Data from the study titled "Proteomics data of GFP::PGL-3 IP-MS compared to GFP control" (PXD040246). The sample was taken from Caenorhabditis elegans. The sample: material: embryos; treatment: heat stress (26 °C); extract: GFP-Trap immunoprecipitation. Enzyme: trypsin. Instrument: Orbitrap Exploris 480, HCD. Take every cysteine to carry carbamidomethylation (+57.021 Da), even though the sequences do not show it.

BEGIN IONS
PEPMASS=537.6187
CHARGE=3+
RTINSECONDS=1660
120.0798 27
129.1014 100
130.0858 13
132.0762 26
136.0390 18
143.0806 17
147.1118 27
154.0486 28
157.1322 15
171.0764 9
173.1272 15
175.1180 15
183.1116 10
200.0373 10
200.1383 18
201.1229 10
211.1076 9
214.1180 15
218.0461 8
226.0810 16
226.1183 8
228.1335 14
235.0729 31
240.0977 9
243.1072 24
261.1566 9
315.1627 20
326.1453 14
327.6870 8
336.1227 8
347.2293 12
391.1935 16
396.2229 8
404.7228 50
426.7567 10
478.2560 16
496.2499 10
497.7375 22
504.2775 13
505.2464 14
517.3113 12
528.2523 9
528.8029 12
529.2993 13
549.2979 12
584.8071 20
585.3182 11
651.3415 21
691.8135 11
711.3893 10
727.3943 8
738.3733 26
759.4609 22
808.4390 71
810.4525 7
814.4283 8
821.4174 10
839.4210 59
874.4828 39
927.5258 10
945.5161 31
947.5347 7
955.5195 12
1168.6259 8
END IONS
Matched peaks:
175.1180 y1 +R
517.3113 y5
327.6870 y6++ +H
711.3893 y7 +G
808.4390 y8 +P
404.7228 y8++
955.5195 y9 +F
478.2560 y9++
549.2979 y11++ +AA
1168.6259 y12 +A
584.8071 y12++
243.1072 b2 +NQ
226.0810 b2-NH3
326.1453 b3-H2O
496.2499 b5-H2O
214.1180 int. AAA
120.0798 imm. F
Call: NQTVAAAFPGHTAAVR [0.99]
Elemental formula: C70H111N23O21; Theoretical neutral mass: 1609.8325 Da; Precursor error: +1.1 ppm; Backbone bonds with an ion: 9 of 15; Organism: Caenorhabditis elegans; Measured neutral mass: 1609.834 Da; Order taken from the database: N1-Q2, T3-V4, T12-V15